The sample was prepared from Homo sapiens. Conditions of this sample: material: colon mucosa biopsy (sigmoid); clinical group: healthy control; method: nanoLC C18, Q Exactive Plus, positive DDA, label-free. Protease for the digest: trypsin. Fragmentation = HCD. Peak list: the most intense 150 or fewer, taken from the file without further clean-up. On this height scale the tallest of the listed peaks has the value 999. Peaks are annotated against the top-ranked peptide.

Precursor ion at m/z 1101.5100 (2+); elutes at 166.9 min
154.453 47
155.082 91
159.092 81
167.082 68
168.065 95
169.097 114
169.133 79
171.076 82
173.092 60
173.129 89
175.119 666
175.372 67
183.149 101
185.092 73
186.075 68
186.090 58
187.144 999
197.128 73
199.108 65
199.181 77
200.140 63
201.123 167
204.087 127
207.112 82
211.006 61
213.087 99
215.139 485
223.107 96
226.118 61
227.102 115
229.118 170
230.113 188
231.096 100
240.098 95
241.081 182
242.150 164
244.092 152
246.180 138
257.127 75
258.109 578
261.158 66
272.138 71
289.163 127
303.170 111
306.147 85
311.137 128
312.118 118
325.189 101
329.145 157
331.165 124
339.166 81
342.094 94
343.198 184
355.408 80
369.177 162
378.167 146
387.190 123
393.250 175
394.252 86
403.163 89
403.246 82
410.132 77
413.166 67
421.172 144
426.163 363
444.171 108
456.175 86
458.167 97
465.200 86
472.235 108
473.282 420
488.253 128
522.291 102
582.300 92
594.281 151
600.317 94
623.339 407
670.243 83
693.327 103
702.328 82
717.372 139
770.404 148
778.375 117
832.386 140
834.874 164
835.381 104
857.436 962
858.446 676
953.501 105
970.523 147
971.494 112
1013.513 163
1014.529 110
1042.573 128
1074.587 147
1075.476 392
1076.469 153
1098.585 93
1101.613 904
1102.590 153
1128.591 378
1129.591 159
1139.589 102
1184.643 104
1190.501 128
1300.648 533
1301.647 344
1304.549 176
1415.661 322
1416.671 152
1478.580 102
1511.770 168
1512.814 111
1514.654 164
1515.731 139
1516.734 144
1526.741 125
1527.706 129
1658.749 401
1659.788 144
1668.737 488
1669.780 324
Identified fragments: 246.180 = y2, 393.250 = y3, 522.291 = y4, 623.339 = y5, 770.404 = y6, 857.436 = y7, 970.523 = y8, 1128.591 = y10, 1300.648 = y12, 1415.661 = y13, 1658.749 = y15, 215.139 = b2, 343.198 = b3, 472.235 = b4, 953.501 = y8-NH3, 197.128 = b2-H2O, 325.189 = b3-H2O, 187.144 = a2, 311.137 = QEA-H2O internal, 329.145 = QEA internal, 378.167 = FTE internal, 444.171 = QEAD internal, 465.200 = SFTE internal, 394.252 = y3 13C, 858.446 = y7 13C, 1129.591 = y10 13C, 1301.647 = y12 13C, 1416.671 = y13 13C
First choice: TIQEADQDGDSAISFTEFVK via the M+1 peak
Certainty: 75%
Other candidates: TIQEADQ[+0.9840]DGDSAISFTEFVK (prob. 15%)
Source protein: Calcineurin B homologous protein 1 (CHP1, Q99653); Position in protein: 159-178; Organism: Homo sapiens; Measured neutral mass: 2201.005 Da (M+1 peak)